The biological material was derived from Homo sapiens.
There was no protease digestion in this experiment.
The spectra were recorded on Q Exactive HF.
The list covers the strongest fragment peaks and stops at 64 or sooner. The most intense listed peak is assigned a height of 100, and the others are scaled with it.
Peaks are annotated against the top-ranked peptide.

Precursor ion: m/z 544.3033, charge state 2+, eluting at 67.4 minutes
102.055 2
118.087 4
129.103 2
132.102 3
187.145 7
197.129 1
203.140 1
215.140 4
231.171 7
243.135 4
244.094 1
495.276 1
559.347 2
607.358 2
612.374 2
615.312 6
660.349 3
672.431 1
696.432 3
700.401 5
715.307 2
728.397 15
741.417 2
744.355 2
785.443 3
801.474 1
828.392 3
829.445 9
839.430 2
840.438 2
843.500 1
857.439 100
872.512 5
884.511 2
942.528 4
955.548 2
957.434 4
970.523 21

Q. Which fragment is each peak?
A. {"y1+": 118.087, "y2+": 231.171, "b5+": 615.312, "b6+": 728.397, "b7+": 857.439, "b8+": 970.523, "b7-H2O+": 839.430, "a6+": 700.401, "a7+": 829.445, "a8+": 942.528, "internal-EL": 243.135, "immonium E": 102.055}

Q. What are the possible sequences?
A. SERELLEIV, firm
Probable second peptide in the scan: TLAEIAKVEL [z=2] - y1+ 132.102, b2+ 215.140, y5+ 559.347, y6+ 672.431, y7+ 801.474, y8+ 872.512, b9+ 955.548